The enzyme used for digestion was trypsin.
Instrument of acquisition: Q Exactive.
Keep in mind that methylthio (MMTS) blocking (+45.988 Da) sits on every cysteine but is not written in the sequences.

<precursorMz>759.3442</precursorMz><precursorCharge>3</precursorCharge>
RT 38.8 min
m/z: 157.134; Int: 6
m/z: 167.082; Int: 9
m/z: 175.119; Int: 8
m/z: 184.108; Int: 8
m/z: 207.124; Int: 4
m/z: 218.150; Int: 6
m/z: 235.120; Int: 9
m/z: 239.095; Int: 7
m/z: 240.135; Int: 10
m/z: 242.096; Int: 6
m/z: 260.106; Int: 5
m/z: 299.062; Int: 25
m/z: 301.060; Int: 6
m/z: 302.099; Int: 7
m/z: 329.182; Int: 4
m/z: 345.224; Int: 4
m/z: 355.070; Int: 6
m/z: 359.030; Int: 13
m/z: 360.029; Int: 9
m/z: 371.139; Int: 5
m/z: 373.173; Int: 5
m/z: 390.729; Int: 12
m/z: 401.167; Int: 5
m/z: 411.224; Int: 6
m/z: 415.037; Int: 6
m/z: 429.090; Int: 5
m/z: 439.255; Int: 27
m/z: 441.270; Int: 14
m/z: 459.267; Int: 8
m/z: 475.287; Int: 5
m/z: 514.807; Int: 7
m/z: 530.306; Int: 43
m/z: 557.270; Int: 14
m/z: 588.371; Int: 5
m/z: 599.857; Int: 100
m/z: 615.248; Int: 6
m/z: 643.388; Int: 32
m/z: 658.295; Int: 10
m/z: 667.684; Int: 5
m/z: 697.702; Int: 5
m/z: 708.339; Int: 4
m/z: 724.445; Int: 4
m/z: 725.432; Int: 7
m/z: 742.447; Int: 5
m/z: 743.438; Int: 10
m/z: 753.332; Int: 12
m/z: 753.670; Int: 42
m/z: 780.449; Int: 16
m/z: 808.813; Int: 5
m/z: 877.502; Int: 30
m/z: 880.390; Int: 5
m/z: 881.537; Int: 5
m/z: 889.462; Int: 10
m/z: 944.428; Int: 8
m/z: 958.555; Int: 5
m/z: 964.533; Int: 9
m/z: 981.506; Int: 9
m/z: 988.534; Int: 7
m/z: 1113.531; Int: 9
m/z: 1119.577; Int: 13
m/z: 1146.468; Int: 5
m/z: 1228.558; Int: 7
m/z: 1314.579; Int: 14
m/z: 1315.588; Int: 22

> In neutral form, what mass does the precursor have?
The calculation (m/z − 1.00728) × 3 returns 2275.011 Da.

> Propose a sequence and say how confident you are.
QMEKDETVSDCSPHIANIGR
Conf.: 99%

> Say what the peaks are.
175.119 y(1)
207.124 internal PH-CO
235.120 internal PH
242.096 b(2)-H2O
260.106 b(2)
345.224 y(3)
371.139 b(3)-H2O
373.173 internal EKD
390.729 y(7)++
439.255 y(8)++
459.267 y(4)
530.306 y(5)
557.270 y(10)++
615.248 b(5)-NH3
643.388 y(6)
658.295 y(12)++
753.332 p-H2O+++
753.670 p-NH3+++
780.449 y(7)
808.813 b(14)-NH3++
877.502 y(8)
880.390 y(16)++
964.533 y(9)
1113.531 y(10)
1146.468 b(10)-NH3
1228.558 y(11)
1315.588 y(12)

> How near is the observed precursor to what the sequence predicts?
We calculate m/z 759.3417, so the error is +3.4 ppm.

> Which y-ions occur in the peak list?
y1, y3, y4, y5, y6, y7, y8, y9, y10, y11, y12 and y16.

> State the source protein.
F-actin-capping protein subunit beta (Capzb, P47757), residues 196 to 215.

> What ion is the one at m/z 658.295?
m/z 658.295 is labelled y(12)++, which refers to the last 12 residues (SDCSPHIANIGR), charge 2+.